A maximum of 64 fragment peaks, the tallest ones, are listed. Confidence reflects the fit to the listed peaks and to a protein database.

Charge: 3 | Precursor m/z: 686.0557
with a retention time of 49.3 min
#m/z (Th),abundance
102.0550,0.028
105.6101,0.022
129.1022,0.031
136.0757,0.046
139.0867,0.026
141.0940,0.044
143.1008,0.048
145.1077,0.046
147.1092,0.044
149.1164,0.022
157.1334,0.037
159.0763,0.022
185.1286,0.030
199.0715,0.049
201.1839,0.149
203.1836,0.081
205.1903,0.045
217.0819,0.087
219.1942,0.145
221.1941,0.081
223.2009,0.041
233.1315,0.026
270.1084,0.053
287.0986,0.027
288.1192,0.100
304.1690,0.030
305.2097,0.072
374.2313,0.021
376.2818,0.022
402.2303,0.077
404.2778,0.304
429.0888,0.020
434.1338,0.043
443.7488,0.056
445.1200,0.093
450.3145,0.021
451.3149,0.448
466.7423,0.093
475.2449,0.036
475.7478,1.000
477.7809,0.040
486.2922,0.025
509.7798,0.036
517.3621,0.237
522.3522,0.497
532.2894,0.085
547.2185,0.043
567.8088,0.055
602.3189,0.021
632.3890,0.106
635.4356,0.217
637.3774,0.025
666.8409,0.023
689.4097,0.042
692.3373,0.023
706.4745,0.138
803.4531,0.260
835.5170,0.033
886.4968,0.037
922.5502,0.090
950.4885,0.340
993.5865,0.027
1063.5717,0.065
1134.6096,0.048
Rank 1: (+304.21)-VLN(+0.98)GNM(+15.99)LASEALAK(+304.21)
Probability: 0.99
Alternative assignments: none
Modified residues: an iTRAQ 8-plex tag on the N-terminus, deamidation on N3, oxidation on M6 and an iTRAQ 8-plex tag on K14 | Monoisotopic mass: 2055.1496 Da | Intensity explained: 56% | Backbone bonds with an ion: 13 of 13 | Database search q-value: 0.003 | Precursor neutral mass: 2055.145 Da
Fragment assignments:
102.0550,imm(E)
157.1334,int LA-CO
159.0763,int AS
185.1286,int LA
199.0715,int SE-H2O
217.0819,int SE
270.1084,int ASE-H2O
287.0986,int N(+0.98)GN
288.1192,int ASE
305.2097,cleaved tag
376.2818,a1
404.2778,b1
434.1338,int N(+0.98)GNM(+15.99)
451.3149,y1
517.3621,b2
522.3522,y2
632.3890,b3
635.4356,y3
689.4097,b4
706.4745,y4
803.4531,b5
835.5170,y5
886.4968,b6-CH4SO
922.5502,y6
950.4885,b6
993.5865,y7
1063.5717,b7
1134.6096,b8

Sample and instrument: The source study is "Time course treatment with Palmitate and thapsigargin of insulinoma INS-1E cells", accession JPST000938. Species: Rattus rattus. Sample details: material: INS-1E insulinoma cells; strain: INS-1E. The proteins had been digested by trypsin. Spectra from LTQ Orbitrap Velos, fragmentation method HCD.